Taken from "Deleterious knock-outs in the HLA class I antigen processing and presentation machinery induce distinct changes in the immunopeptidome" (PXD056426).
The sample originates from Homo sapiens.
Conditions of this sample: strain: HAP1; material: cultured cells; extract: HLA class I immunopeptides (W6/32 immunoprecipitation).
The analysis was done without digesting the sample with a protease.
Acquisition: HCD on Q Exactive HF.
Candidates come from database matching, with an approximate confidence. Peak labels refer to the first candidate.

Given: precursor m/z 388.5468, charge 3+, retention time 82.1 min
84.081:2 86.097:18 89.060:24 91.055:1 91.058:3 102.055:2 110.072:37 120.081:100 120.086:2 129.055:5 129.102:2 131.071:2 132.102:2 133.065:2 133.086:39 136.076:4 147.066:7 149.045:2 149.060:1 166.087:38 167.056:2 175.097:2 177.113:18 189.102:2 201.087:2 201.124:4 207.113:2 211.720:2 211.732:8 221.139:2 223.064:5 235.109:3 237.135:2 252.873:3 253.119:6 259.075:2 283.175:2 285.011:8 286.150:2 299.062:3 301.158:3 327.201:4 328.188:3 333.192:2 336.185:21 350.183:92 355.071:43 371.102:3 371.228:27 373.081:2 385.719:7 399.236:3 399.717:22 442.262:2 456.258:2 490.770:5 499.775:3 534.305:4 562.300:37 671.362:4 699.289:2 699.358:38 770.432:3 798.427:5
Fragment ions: y1 (166.09), y2 (253.12), b2 (286.15), b3 (399.24), b4 (562.30), b5 (699.36), b5^2 (350.18), b6 (798.43), b6^2 (399.72), b7^2 (456.26), b8^2 (499.78), y2-H2O (235.11), b8-H2O^2 (490.77), a4 (534.31), a5 (671.36), a6 (770.43), int. IS (201.12), int. HV (237.14), imm L/I (86.10), imm E (102.06), imm H (110.07), imm F (120.08), imm Y (136.08)
Sequence: RELYHVISF, probability 99%
PTMs: none; Theoretical neutral mass: 1162.6135 Da; Precursor error: +4.4 ppm; Explained intensity: 61%; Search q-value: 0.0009; Protein: DNA-directed RNA polymerase II subunit RPB1 (POLR2A, P24928); Order not fixed by the main ion series: R1-E2